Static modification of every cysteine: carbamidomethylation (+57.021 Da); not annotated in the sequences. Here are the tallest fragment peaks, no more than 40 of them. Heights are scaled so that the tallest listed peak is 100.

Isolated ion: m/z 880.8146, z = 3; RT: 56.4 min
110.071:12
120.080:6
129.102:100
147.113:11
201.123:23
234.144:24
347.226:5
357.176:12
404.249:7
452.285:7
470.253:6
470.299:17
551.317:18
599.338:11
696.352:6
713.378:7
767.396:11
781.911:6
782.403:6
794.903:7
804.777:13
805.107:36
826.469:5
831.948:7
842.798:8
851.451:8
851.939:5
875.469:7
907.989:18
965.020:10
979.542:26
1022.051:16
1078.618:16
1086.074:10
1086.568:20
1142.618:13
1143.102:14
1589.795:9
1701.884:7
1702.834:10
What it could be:
1. DIKLENILLDSNGHVVLTDFGLSK - almost certain, 99%
PTMs: none
Formula: C118H194N30O38
Source protein: Ribosomal protein S6 kinase alpha-5 (RPS6KA5, O75582)
Protein's organism: Homo sapiens
Measured neutral mass: 2639.422 Da
Peak assignments: 147.11: y1, 234.14: y2, 347.23: y3, 404.25: y4, 551.32: y5, 767.40: y7, 979.54: y9, 1078.62: y10, 794.90: y15++, 1701.88: y16, 851.45: y16++, 907.99: y17++, 1086.07: y20++, 1142.62: y21++, 804.78: y22+++, 470.30: b4, 599.34: b5, 713.38: b6, 826.47: b7, 781.91: b14++, 129.10: y1-H2O, 452.29: b4-H2O, 696.35: b6-NH3, 201.12: a2, 357.18: internal LEN, 110.07: imm(H), 120.08: imm(F), 805.11: y22+++ 13C, 1086.57: y20++ 13C

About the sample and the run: Organism(s): Homo sapiens. Proteins were proteolysed with trypsin. Note that fragmentation was by HCD.